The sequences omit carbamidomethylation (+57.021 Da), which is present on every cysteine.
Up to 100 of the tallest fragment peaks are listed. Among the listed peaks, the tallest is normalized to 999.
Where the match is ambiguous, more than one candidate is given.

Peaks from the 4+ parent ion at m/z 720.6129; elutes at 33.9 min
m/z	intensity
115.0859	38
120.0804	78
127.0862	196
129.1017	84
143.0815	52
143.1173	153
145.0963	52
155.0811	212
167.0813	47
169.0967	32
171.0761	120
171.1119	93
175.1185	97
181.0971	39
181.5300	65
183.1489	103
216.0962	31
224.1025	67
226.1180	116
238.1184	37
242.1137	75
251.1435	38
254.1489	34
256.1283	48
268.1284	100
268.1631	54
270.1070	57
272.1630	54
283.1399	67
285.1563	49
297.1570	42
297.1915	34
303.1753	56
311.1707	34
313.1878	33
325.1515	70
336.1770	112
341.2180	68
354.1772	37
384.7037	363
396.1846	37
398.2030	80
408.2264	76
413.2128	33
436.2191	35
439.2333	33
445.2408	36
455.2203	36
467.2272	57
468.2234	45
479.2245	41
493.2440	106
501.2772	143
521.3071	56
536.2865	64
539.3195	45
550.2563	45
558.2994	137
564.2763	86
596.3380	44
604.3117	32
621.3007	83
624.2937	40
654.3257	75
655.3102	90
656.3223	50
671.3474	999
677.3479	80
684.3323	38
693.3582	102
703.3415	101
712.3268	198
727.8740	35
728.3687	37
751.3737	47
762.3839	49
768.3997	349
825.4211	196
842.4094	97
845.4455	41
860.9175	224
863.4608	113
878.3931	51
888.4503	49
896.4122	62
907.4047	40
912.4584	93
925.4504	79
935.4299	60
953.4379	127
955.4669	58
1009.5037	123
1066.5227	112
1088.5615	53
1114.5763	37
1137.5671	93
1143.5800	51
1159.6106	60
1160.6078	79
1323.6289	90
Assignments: y1 = 175.1185 | y3 = 303.1753 | y5 = 501.2772 | y5++ = 251.1435 | y6 = 558.2994 | y7 = 671.3474 | y7++ = 336.1770 | y8 = 768.3997 | y8++ = 384.7037 | y9 = 825.4211 | y9++ = 413.2128 | y10 = 912.4584 | y11 = 1009.5037 | y12 = 1066.5227 | y13 = 1137.5671 | y15 = 1323.6289 | y19++ = 860.9175 | b2 = 171.1119 | b3 = 272.1630 | b6 = 539.3195 | b7 = 596.3380 | b10 = 863.4608 | b13 = 1088.5615 | b14 = 1159.6106 | y7-NH3 = 654.3257 | y8-NH3 = 751.3737 | b3-H2O = 254.1489 | b4-H2O = 311.1707 | b5-H2O = 408.2264 | b6-H2O = 521.3071 | b10-H2O = 845.4455 | a2 = 143.1173 | GP-CO internal = 127.0862 | P[+15.9949]G-CO internal = 143.0815 | GP internal = 155.0811 | PA internal = 169.0967 | P[+15.9949]G internal = 171.0761 | GPS-H2O internal = 224.1025 | GPA internal = 226.1180 | TGP-H2O internal = 238.1184 | GPS internal = 242.1137 | TGP internal = 256.1283 | GPP[+15.9949] internal = 268.1284 | GPI internal = 268.1631 | PGD internal = 270.1070 | GPAG internal = 283.1399 | PAGA internal = 297.1570 | GPP[+15.9949]G internal = 325.1515 | P[+15.9949]GPAG internal = 396.1846 | PGDK internal = 398.2030 | PP[+15.9949]GPA internal = 436.2191 | P[+15.9949]GPAGA internal = 467.2272 | PP[+15.9949]GPAG internal = 493.2440 | b14 isotope = 1160.6078
Candidate: GLTGPIGPP[+15.9949]GPAGAPGDKGEAGPSGPP[+15.9949]GPTGAR
Estimated confidence: moderate, 70%
Competing matches: none in contention
Precursor neutral mass: 2878.422 Da

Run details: The sample analysed here came from Mus musculus. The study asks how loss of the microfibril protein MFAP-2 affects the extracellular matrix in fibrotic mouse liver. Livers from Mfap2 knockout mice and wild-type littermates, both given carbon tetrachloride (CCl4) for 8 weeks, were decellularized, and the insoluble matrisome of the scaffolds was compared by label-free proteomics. Protease: trypsin. Precursors were fragmented using HCD; instrument: LTQ Orbitrap Elite.